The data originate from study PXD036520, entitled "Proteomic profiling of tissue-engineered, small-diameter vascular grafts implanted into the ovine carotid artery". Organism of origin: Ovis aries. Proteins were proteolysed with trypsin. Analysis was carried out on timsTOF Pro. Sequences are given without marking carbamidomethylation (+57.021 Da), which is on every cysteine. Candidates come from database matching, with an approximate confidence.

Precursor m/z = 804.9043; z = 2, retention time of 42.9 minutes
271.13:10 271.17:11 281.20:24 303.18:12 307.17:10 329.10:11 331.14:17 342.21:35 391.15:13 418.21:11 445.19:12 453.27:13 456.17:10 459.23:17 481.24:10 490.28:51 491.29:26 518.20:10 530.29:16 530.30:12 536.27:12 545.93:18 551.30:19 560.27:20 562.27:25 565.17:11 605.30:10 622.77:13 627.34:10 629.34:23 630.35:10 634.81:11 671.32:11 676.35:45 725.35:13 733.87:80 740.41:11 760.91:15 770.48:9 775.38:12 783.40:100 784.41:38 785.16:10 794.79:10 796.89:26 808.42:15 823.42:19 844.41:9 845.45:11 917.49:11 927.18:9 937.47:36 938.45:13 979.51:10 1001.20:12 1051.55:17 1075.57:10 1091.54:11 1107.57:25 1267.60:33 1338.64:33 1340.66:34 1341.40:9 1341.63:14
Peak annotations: b2 at 271.17, b3 at 342.21, internal-CGLN at 445.19, y4 at 490.28, b10^2 at 560.27, y5 at 605.30, y6 at 676.35, y13-17^2 at 725.35, y13^2 at 733.87, y7 at 823.42, y8 at 937.47, y10 at 1107.57, y11 at 1267.60, y12 at 1338.64
Proposed peptide: [Carbamyl]-VKACGLNFADLMAR (0.85)
Modifications: carbamylation on the N-terminus
Chemical formula: C68H113N21O20S2
Precursor error: +1.8 ppm
Matched intensity: 35%
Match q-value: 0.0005